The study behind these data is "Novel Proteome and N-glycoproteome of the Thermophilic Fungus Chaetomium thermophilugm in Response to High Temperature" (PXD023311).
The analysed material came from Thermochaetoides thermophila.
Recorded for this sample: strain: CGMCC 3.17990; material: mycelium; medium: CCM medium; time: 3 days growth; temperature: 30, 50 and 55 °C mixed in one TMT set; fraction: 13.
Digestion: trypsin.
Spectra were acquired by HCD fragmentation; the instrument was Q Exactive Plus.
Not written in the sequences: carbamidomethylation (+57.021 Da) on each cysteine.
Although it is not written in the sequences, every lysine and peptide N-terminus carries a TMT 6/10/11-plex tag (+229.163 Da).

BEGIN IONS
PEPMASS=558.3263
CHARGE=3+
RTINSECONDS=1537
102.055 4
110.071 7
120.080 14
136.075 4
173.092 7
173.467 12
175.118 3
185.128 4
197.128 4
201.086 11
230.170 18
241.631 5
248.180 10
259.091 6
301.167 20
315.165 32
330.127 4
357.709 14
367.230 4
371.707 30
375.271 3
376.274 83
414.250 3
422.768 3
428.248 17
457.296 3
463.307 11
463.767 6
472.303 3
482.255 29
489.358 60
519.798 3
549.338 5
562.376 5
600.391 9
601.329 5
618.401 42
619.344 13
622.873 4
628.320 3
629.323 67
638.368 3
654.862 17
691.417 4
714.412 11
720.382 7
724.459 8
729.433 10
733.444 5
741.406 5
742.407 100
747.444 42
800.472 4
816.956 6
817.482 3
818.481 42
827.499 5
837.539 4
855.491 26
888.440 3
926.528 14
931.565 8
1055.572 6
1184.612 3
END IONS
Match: HDFLLAEELK
Match probability: 0.99
Not ruled out: none
Mods: only the fixed ones; Backbone bonds with an ion: 9 of 9; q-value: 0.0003; Protein's organism: Chaetomium thermophilum; Observed mass: 1671.957 Da; Stretches of unproven order: none
Identified fragments:
  376.27 y1
  489.36 y2
  618.40 y3
  747.44 y4
  818.48 y5
  931.57 y6
  367.23 b1
  482.26 b2
  241.63 b2++
  629.32 b3
  315.17 b3++
  742.41 b4
  371.71 b4++
  855.49 b5
  428.25 b5++
  926.53 b6
  463.77 b6++
  1055.57 b7
  1184.61 b8
  600.39 y3-H2O
  729.43 y4-H2O
  800.47 y5-H2O
  601.33 a3
  714.41 a4
  827.50 a5
  173.09 internal AE-CO
  185.13 internal LA
  201.09 internal AE
  259.09 internal EE
  330.13 internal AEE
  102.06 imm(E)
  110.07 imm(H)
  120.08 imm(F)
  230.17 intact tag